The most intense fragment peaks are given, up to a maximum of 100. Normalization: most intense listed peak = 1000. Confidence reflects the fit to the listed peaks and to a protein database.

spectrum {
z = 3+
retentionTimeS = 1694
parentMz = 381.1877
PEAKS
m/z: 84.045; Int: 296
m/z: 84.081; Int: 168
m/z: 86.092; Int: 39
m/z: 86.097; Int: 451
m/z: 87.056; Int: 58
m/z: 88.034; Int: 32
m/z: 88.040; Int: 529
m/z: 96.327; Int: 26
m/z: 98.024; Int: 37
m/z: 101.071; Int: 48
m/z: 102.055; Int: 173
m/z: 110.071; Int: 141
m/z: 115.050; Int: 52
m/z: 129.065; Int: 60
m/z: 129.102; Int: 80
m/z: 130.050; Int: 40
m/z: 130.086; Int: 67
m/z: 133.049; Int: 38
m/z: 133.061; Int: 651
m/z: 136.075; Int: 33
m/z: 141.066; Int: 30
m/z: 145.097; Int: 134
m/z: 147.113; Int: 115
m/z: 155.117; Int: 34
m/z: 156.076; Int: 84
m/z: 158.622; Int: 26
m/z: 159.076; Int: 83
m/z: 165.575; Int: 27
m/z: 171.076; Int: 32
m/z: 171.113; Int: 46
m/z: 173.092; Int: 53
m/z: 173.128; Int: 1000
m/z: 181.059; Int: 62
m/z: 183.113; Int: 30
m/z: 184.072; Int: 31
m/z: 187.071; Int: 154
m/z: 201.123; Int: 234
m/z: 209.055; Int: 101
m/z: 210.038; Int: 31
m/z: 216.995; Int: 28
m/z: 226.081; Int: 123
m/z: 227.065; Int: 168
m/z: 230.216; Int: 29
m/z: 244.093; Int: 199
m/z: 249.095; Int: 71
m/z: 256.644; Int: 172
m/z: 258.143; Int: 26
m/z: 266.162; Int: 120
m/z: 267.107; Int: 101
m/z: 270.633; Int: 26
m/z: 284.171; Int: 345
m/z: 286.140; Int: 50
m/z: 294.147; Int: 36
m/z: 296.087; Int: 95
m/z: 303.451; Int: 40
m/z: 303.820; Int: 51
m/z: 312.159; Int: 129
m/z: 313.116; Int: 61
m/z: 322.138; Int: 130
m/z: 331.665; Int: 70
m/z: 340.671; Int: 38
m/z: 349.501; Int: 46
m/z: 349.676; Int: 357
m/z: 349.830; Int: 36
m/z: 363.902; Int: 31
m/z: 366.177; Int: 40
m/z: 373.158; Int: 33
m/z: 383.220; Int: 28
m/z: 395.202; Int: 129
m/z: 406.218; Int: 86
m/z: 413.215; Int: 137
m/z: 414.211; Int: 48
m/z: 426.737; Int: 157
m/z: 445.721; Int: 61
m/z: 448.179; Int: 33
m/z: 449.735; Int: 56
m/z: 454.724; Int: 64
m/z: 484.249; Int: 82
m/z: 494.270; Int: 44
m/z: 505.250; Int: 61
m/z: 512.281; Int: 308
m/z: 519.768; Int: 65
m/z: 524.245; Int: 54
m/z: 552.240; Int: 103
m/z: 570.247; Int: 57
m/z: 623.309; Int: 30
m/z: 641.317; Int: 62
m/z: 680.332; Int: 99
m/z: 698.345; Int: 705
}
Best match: DQSLGEVEHK
Posterior probability: 99%
Not ruled out: -
Elemental formula: C47H76N14O19
Calculated monoisotopic mass: 1140.5411 Da
Mass error: +0.1 ppm
Cleavages seen: 7 of 9
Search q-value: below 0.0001
Organism: Bacillus atrophaeus
Observed mass: 1140.541 Da
Order taken from the database: D1-Q2, G5-E6
Peak assignments: 84.045: immonium E-H2O, 84.081: immonium K-NH3, 86.097: immonium L/I, 88.040: a1, 101.071: immonium Q, 102.055: immonium E, 110.071: immonium H, 129.102: y1-H2O, 130.086: y1-NH3, 147.113: y1, 159.076: GE-CO internal, 171.113: LG internal, 173.128: SL-CO internal, 183.113: SL-H2O internal, 187.071: GE internal, 201.123: SL internal, 226.081: b2-H2O, 227.065: b2-NH3, 244.093: b2, 249.095: EH-H2O internal, 256.644: y4^2+, 258.143: SLG internal, 266.162: y2-H2O, 267.107: EH internal, 284.171: y2, 286.140: GEV internal, 312.159: y5-H2O^2+, 313.116: b3-H2O, 340.671: y6-H2O^2+, 349.676: y6^2+, 366.177: VEH internal, 395.202: y3-H2O, 406.218: y7^2+, 413.215: y3, 449.735: y8^2+, 494.270: y4-H2O, 505.250: y9-NH3^2+, 512.281: y4, 623.309: y5-H2O, 680.332: y6-H2O, 698.345: y6

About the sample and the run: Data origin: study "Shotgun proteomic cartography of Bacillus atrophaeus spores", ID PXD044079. In terms of species, the sample is from Bacillus atrophaeus ATCC 9372. Proteins were digested with trypsin. The mass spectrometer used for acquisition was Q Exactive HF.